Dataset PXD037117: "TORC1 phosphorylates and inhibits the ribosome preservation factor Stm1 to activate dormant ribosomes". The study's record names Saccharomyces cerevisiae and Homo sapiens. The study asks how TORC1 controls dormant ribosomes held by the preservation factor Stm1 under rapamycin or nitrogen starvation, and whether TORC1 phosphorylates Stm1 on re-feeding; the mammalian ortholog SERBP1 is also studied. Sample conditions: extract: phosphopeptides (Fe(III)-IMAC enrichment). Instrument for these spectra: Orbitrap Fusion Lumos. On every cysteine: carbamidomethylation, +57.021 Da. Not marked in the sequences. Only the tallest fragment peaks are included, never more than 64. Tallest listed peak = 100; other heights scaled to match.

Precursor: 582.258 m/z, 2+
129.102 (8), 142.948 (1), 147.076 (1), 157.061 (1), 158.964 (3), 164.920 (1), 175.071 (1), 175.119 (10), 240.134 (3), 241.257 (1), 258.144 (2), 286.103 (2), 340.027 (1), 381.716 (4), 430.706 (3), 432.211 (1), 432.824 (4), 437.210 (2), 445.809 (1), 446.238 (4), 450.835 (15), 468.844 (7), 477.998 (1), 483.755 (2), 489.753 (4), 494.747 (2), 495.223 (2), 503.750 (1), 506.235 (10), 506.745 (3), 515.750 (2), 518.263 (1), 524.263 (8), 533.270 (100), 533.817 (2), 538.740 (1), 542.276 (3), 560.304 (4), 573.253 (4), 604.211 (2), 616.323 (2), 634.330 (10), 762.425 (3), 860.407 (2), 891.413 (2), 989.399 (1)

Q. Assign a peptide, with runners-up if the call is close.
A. SSEKKS(ph)FDR 99%

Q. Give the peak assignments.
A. 147.08 (a2) | 157.06 (b2-H2O) | 175.07 (b2) | 175.12 (y1) | 240.13 (int. EK-H2O) | 258.14 (int. EK) | 286.10 (b3-H2O) | 381.72 (y6-H3PO4++) | 430.71 (y6++) | 432.21 (b4) | 437.21 (y3) | 446.24 (y7-H3PO4++) | 489.75 (y8-H3PO4++) | 495.22 (y7++) | 506.24 (y4-H3PO4) | 533.27 (p-H3PO4++) | 538.74 (y8++) | 560.30 (b5) | 573.25 (p-H2O++) | 604.21 (y4) | 634.33 (y5-H3PO4) | 762.43 (y6-H3PO4) | 860.41 (y6) | 891.41 (b8-H3PO4) | 989.40 (b8)

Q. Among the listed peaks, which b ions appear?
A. b2, b4, b5 and b8.

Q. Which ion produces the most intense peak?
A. The signal at m/z 533.270 corresponds to p-H3PO4++, namely the whole peptide after loss of phosphoric acid.

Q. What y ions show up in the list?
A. y1, y3, y4, y6, y7 and y8.

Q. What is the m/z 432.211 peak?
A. The ion at m/z 432.211 is b4, corresponding to the first 4 residues (SSEK), charge 1+.